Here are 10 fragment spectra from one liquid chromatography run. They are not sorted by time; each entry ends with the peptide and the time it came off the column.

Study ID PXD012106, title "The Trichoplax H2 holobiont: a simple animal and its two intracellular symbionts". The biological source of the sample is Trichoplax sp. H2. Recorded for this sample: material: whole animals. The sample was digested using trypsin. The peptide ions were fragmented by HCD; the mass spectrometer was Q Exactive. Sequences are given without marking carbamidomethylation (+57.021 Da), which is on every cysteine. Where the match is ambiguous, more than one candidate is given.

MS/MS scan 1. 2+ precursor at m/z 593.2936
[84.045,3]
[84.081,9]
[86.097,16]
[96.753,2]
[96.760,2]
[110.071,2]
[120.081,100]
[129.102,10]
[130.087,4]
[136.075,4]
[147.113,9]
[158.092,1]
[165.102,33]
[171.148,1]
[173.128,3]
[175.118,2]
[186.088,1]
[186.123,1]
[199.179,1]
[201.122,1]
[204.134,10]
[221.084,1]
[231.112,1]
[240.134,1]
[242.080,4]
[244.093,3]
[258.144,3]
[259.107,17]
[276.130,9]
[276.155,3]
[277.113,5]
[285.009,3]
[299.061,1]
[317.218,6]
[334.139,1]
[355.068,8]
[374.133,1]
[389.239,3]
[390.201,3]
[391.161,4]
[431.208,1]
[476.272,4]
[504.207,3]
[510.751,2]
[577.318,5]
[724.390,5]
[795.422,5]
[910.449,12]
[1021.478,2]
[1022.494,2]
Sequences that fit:
  FQDAFTSIEK: near certain
Fragment matches:
84.045	imm(E-H2O)
84.081	imm(K-NH3)
86.097	imm(L/I)
120.081	imm(F)
129.102	y1-H2O
130.087	y1-NH3
147.113	y1
173.128	internal-SI-CO
201.122	internal-SI
244.093	internal-QD
258.144	y2-H2O
259.107	b2-NH3
276.130	b2
276.155	y2
334.139	internal-DAF
374.133	b3-NH3
389.239	y3
391.161	b3
476.272	y4
510.751	y9-H2O²⁺
577.318	y5
724.390	y6
795.422	y7
910.449	y8
Retention time: 154.4 min

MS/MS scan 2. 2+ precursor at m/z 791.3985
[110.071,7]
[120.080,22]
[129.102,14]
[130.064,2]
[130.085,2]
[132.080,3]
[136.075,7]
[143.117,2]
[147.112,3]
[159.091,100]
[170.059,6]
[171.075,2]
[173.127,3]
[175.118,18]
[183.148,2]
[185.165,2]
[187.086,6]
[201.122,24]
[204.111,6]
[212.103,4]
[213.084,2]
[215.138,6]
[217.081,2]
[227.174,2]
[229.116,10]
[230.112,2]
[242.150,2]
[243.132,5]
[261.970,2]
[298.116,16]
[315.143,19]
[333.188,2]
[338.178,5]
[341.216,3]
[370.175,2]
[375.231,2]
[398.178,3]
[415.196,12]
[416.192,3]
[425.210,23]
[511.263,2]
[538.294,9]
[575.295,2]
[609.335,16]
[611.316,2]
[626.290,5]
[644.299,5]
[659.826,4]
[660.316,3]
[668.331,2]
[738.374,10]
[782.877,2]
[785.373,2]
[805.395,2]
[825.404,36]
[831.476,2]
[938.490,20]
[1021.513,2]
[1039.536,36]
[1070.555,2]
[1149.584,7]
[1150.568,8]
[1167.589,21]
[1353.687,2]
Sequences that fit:
  DLWQTLSEAISYR: near certain
Fragment matches:
136.075	imm(Y)
159.091	imm(W)
175.118	y1
201.122	a2
212.103	internal-QT-H2O
215.138	internal-TL
217.081	internal-SE
229.116	b2
230.112	internal-QT
315.143	internal-WQ
338.178	y2
398.178	internal-WQT-H2O
415.196	b3
416.192	internal-WQT
425.210	y3
511.263	y9-H2O²⁺
538.294	y4
575.295	y10-H2O²⁺
609.335	y5
626.290	b5-H2O
644.299	b5
668.331	y11-H2O²⁺
738.374	y6
782.877	parent-NH3²⁺
825.404	y7
938.490	y8
1021.513	y9-H2O
1039.536	y9
1149.584	y10-H2O
1150.568	y10-NH3
1167.589	y10
1353.687	y11
Retention time: 416.1 min

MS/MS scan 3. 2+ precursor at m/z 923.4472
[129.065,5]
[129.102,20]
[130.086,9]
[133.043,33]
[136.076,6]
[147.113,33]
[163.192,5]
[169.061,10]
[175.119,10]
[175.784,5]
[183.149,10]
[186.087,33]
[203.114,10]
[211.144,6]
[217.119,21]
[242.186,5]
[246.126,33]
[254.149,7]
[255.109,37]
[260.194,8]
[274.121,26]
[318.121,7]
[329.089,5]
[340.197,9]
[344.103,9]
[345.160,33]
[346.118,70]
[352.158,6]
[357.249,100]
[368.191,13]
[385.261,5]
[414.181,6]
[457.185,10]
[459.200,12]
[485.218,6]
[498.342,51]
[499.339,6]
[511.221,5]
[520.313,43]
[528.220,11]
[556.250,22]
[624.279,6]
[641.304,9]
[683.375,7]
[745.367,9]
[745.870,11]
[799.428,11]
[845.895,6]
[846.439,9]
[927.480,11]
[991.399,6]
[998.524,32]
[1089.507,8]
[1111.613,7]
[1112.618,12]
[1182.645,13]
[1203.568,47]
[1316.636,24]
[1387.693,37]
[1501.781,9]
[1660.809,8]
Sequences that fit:
  GQCIAINQDYYYPLK: near certain
Fragment matches:
129.102	y1-H2O
130.086	y1-NH3
133.043	imm(C(cam))
136.076	imm(Y)
147.113	y1
169.061	b2-NH3
183.149	internal-PL-CO
186.087	b2
211.144	internal-PL
242.186	y2-H2O
246.126	internal-CI-CO
260.194	y2
274.121	internal-CI
318.121	a3
329.089	b3-NH3
345.160	internal-CIA
346.118	b3
357.249	y3
459.200	b4
520.313	y4
683.375	y5
846.439	y6
1203.568	y9
1387.693	y11
1660.809	y13
Retention time: 223.9 min

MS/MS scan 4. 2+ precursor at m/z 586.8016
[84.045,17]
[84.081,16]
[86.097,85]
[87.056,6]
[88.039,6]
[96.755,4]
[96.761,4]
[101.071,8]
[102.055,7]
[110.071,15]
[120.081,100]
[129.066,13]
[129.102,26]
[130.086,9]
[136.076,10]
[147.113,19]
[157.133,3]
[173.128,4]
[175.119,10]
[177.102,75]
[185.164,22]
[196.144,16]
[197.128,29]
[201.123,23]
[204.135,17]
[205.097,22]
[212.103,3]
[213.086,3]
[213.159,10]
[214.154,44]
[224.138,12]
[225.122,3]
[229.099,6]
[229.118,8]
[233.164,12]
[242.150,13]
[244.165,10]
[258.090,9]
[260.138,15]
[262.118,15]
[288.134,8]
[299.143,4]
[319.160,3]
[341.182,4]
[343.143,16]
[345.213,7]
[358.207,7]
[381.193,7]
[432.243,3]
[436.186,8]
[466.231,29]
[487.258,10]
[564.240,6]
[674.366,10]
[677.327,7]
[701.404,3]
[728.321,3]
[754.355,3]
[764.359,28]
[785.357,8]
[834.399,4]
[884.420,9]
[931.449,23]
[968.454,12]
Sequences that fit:
  QLPCLEIDGK: near certain
Fragment matches:
84.045	imm(E-H2O)
84.081	imm(K-NH3)
86.097	imm(L/I)
88.039	imm(D)
101.071	a1
102.055	imm(E)
129.102	y1-H2O
130.086	y1-NH3
147.113	y1
204.135	y2
214.154	a2
224.138	b2-H2O
225.122	b2-NH3
242.150	b2
319.160	y3
432.243	y4
466.231	y8²⁺
674.366	y6
728.321	internal-PCLEID
834.399	y7
931.449	y8
Another precursor seems to contribute: GFGFSLQCEK, 2+, precursor 586.78. Ions: b2 205.097, b3 262.118, y3 436.186, y4 564.240, y5 677.327, y6 764.359
Retention time: 170.5 min

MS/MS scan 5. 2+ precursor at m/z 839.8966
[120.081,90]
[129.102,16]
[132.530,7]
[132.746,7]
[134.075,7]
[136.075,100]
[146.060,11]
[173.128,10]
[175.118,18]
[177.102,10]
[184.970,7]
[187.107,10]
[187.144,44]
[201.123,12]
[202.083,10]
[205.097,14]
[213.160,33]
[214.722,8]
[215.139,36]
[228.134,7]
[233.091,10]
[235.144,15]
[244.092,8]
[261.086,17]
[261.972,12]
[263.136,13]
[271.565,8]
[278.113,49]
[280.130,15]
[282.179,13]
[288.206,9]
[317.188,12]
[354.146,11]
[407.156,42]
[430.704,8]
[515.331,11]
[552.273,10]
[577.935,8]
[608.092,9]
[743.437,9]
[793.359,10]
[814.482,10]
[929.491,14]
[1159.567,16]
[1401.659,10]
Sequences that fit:
  YNELDDDALDNLLR: near certain
Fragment matches:
136.075	imm(Y)
175.118	y1
261.086	b2-NH3
278.113	b2
288.206	y2
407.156	b3
515.331	y4
743.437	y6
814.482	y7
929.491	y8
1159.567	y10
1401.659	y12
Retention time: 286.8 min

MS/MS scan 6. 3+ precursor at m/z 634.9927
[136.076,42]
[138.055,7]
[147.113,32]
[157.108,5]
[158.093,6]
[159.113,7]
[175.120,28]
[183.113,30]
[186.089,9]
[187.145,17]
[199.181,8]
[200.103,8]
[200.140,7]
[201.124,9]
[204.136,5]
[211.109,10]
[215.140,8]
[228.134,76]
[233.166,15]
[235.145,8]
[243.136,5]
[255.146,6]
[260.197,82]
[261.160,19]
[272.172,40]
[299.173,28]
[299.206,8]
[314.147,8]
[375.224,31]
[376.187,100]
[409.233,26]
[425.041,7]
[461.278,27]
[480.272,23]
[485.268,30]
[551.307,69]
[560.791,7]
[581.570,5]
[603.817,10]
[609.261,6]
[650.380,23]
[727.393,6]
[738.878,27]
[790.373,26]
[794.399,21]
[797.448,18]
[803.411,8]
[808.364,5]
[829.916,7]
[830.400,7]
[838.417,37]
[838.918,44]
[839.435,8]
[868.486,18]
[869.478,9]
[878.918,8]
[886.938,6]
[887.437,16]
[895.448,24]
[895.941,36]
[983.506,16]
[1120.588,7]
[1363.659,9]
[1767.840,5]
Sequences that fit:
  INAQLENHDAFVAAHPR: near certain
Fragment matches:
157.108	y1-H2O
158.093	y1-NH3
175.120	y1
186.089	internal-NA
200.103	internal-AQ
200.140	a2
211.109	b2-NH3
215.140	internal-LE-CO
228.134	b2
243.136	internal-LE
255.146	y2-NH3
272.172	y2
299.173	b3
314.147	internal-NAQ
409.233	y3
480.272	y4
551.307	y5
560.791	y10²⁺
650.380	y6
738.878	y13²⁺
794.399	y14-NH3²⁺
797.448	y7
829.916	y15-NH3²⁺
838.417	y15²⁺
838.918	y15²⁺ isotope
868.486	y8
886.938	y16-NH3²⁺
895.448	y16²⁺
983.506	y9
1120.588	y10
1363.659	y12
Retention time: 100.1 min

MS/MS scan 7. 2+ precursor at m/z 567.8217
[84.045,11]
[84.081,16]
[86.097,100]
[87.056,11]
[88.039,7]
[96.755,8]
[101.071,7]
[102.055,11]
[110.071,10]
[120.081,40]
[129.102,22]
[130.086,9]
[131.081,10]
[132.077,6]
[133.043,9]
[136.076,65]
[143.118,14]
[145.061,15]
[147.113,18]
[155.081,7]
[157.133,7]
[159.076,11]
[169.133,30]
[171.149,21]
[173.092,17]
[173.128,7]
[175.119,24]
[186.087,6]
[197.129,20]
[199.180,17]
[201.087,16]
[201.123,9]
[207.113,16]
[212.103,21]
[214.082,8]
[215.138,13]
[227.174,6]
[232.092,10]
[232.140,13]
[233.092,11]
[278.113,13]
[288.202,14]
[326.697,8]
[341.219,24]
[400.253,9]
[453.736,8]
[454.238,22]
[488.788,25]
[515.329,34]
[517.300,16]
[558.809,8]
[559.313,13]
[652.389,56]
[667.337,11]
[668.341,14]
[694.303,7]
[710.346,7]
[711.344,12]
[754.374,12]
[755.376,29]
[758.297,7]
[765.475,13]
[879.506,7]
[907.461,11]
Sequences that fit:
  TGPNLHGLIGR: near certain
Fragment matches:
86.097	imm(L/I)
87.056	imm(N)
110.071	imm(H)
131.081	a2
159.076	b2
175.119	y1
232.140	y2
326.697	y6²⁺
341.219	internal-GLIG
488.788	y9²⁺
515.329	y5
517.300	y10²⁺
559.313	parent-NH3²⁺
652.389	y6
765.475	y7
879.506	y8
Retention time: 115.7 min

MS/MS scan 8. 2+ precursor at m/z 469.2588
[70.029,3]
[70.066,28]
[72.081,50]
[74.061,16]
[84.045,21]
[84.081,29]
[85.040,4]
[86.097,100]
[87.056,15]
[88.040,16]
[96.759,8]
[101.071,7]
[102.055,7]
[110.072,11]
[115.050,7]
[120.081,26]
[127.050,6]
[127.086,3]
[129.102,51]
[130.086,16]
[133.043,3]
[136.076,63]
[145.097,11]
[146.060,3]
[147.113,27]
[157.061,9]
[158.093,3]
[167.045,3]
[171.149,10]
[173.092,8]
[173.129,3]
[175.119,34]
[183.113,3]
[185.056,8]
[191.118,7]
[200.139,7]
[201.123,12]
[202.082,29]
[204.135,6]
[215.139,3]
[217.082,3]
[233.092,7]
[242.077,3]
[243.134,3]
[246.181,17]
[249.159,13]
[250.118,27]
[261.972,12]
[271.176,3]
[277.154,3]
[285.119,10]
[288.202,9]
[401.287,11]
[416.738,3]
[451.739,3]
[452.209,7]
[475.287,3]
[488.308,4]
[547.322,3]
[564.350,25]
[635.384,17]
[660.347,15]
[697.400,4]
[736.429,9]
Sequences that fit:
  SNTAYILR: near certain
Fragment matches:
74.061	imm(T)
86.097	imm(L/I)
87.056	imm(N)
136.076	imm(Y)
158.093	y1-NH3
175.119	y1
185.056	b2-NH3
202.082	b2
271.176	y2-NH3
285.119	b3-H2O
288.202	y2
401.287	y3
416.738	y7-H2O²⁺
547.322	y4-NH3
564.350	y4
635.384	y5
736.429	y6
Retention time: 89.2 min

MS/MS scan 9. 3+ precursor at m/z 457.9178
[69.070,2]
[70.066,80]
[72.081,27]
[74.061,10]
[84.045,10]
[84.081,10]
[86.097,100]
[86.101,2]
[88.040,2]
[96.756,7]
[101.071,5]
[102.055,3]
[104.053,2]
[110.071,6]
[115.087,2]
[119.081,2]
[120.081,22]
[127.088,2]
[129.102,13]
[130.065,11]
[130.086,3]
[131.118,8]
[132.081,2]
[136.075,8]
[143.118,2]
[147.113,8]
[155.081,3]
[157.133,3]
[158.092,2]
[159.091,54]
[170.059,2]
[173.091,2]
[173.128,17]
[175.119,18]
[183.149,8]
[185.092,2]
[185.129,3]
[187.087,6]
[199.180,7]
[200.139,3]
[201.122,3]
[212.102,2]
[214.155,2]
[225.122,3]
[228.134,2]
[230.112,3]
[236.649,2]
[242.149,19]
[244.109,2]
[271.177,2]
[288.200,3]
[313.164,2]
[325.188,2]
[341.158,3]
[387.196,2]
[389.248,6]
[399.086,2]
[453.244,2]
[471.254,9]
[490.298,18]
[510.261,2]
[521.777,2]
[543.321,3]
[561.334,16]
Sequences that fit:
  IQTQPGWATTLR: near certain
Fragment matches:
70.066	imm(P)
74.061	imm(T)
84.045	imm(Q-NH3)
86.097	imm(L/I)
101.071	imm(Q)
127.088	internal-PG-CO
155.081	internal-PG
158.092	y1-NH3
159.091	imm(W)
173.091	internal-AT
175.119	y1
212.102	internal-QT-H2O
214.155	a2
225.122	b2-NH3
230.112	internal-QT
236.649	y4-H2O²⁺
242.149	b2
244.109	internal-GW
271.177	y2-NH3
288.200	y2
325.188	b3-H2O
341.158	internal-PGW
389.248	y3
453.244	b4-H2O
471.254	b4
490.298	y4
543.321	y5-H2O
561.334	y5
Retention time: 156.8 min

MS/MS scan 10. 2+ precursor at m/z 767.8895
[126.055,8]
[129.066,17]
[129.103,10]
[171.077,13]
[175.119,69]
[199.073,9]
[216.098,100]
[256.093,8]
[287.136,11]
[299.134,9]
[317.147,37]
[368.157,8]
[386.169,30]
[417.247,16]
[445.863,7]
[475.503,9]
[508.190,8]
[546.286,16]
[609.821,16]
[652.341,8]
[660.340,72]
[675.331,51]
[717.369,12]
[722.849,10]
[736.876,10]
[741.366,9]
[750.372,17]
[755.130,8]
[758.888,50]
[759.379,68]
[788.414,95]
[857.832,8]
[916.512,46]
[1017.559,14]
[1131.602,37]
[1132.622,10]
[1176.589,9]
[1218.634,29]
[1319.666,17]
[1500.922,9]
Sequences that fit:
  TNTSNTKLEELER: near certain
Fragment matches:
175.119	y1
199.073	b2-NH3
216.098	b2
287.136	y2-NH3
299.134	b3-H2O
317.147	b3
386.169	b4-H2O
417.247	y3
546.286	y4
609.821	y10²⁺
660.340	y11²⁺
675.331	y5
717.369	y12²⁺
758.888	parent-H2O²⁺
759.379	parent-NH3²⁺
788.414	y6
916.512	y7
1017.559	y8
1131.602	y9
1218.634	y10
Retention time: 65.1 min